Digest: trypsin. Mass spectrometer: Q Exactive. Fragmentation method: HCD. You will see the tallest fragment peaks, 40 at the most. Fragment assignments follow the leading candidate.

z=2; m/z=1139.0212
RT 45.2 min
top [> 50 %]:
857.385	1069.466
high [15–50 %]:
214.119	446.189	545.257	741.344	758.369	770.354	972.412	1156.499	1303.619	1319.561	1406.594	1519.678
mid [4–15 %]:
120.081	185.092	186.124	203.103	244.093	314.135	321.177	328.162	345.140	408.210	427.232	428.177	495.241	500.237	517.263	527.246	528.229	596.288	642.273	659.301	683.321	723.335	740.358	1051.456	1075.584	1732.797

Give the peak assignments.
185.092 b2-H2O+, 186.124 internal NV-CO, 203.103 b2+, 214.119 internal NV, 244.093 internal EN, 314.135 b3-H2O+, 321.177 y3+, 328.162 internal NVN, 345.140 internal TEN, 408.210 y4+, 427.232 internal NVNV, 428.177 b4-H2O+, 446.189 b4+, 495.241 y5+, 517.263 a5+, 527.246 b5-H2O+, 528.229 b5-NH3+, 545.257 b5+, 596.288 y6+, 642.273 b6-NH3+, 659.301 b6+, 683.321 y7+, 740.358 b7-H2O+, 741.344 b7-NH3+, 758.369 b7+, 770.354 y8+, 857.385 y9+, 972.412 y10+, 1051.456 y11-H2O+, 1069.466 y11+, 1156.499 y12+, 1319.561 y13+, 1406.594 y14+, 1519.678 y15+, 1732.797 y17+

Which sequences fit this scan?
TTENVNVISYSPN(+0.98)SSSTSSSSK 0.99

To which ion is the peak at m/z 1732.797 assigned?
m/z 1732.797 is due to y17+, that is, the last 17 residues (NVISYSPNSSSTSSSSK), charge 1+.

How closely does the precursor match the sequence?
The calculated m/z is 1139.0219, so the error is -0.6 ppm.